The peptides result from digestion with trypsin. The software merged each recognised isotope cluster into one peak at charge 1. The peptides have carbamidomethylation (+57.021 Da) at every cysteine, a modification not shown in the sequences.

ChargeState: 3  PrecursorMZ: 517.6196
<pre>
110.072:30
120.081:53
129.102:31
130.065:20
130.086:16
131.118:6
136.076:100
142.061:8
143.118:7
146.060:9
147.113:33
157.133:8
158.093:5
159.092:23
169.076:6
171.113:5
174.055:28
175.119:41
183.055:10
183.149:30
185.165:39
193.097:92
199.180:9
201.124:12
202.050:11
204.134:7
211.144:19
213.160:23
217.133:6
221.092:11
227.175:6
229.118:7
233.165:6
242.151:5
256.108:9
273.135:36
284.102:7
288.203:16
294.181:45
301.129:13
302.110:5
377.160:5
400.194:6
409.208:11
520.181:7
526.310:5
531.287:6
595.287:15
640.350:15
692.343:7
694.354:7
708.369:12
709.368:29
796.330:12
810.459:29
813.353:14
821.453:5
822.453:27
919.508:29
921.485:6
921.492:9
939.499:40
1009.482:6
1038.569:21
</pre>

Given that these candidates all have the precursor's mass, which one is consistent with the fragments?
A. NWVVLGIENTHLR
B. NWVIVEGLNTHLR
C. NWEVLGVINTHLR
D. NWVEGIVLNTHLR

B. How many b and y ions match? 7 for A, 9 for B, 5 for C and 6 for D.

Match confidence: 0.99
Explained peaks: 175.119 -> y1, 939.499 -> y8, 273.135 -> a2, 110.072 -> H immonium, 810.459 -> y7, 159.092 -> W immonium, 1038.569 -> y9, 288.203 -> y2, 640.350 -> y5, 301.129 -> b2, 921.492 -> y8-H2O, 284.102 -> b2-NH3, 400.194 -> b3, 158.093 -> y1-NH3, 526.310 -> y4